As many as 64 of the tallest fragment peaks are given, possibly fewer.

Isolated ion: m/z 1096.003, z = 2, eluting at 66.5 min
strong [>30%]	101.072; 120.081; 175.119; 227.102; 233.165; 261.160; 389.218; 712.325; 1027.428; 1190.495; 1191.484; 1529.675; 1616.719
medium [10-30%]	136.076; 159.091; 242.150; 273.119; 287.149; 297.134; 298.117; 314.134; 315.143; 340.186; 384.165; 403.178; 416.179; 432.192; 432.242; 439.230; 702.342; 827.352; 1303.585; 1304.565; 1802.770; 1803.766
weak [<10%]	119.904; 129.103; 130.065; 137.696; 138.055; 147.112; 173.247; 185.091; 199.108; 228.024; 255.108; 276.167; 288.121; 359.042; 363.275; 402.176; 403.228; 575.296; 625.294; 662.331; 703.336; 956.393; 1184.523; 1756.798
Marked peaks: [(175.119, "y1 +R"), (276.167, "y2 +T"), (439.230, "y3 +Y"), (625.294, "y5 +GE"), (712.325, "y6 +S"), (827.352, "y7 +D"), (956.393, "y8 +E"), (1027.428, "y9 +A"), (1190.495, "y10 +Y"), (1303.585, "y11 +I"), (1529.675, "y13 +PE"), (1616.719, "y14 +S"), (1802.770, "y15 +W"), (261.160, "b2 +FI"), (389.218, "b3 +Q"), (575.296, "b4 +W"), (662.331, "b5 +S"), (233.165, "a2"), (185.091, "SP internal"), (199.108, "PE-CO internal"), (227.102, "PE internal"), (242.150, "IQ internal"), (287.149, "QW-CO internal"), (314.134, "SPE internal"), (315.143, "QW internal"), (340.186, "PEI internal"), (384.165, "QWS-H2O internal"), (402.176, "QWS internal"), (101.072, "imm Q"), (120.081, "imm F"), (136.076, "imm Y"), (159.091, "imm W"), (1803.766, "y15 isotope")]
ID: FIQWSPEIYAEDSGEYTR
Est. probability: 0.99
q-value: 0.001
Measured neutral mass: 2189.991 Da
Residues whose order the peaks leave open: F1-I2, P6-E7, G14-E15

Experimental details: The origin of the sample is Mus musculus. Hippocampi homogenised in 25 mM ammonium bicarbonate, digested in-solution with trypsin, and analysed by label-free LC-MS/MS on a Q Exactive. enzyme=trypsin. The data come from Q Exactive.